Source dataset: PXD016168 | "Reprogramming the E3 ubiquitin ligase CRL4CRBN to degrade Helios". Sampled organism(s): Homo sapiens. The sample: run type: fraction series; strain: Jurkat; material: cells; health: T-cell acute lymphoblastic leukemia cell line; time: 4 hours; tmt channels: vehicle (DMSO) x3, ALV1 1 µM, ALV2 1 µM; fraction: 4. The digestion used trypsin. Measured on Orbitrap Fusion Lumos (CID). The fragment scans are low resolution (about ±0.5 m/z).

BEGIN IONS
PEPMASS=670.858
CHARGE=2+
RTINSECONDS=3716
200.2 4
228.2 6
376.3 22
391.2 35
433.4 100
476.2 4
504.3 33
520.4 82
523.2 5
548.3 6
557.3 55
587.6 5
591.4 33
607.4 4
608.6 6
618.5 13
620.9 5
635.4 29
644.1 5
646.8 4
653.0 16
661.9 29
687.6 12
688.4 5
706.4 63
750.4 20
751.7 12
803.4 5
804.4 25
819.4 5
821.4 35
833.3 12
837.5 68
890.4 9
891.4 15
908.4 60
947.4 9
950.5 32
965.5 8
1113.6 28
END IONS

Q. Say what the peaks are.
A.
376.3	y1
433.4	y2
504.3	b2-H2O
520.4	y3
591.4	a3
635.4	y4
661.9	precursor-H2O++
706.4	b4
803.4	b5-H2O
804.4	b5-NH3
819.4	y6
821.4	b5
890.4	b6-H2O
891.4	b6-NH3
908.4	b6
947.4	b7-H2O
965.5	b7

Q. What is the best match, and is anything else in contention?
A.
  (tmt)-YEPSDSGK(tmt) | 0.98

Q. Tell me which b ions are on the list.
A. b4, b5, b6 and b7.

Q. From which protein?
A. 1-phosphatidylinositol 4,5-bisphosphate phosphodiesterase delta-4 (PLCD4, Q9BRC7), residues 252 to 259.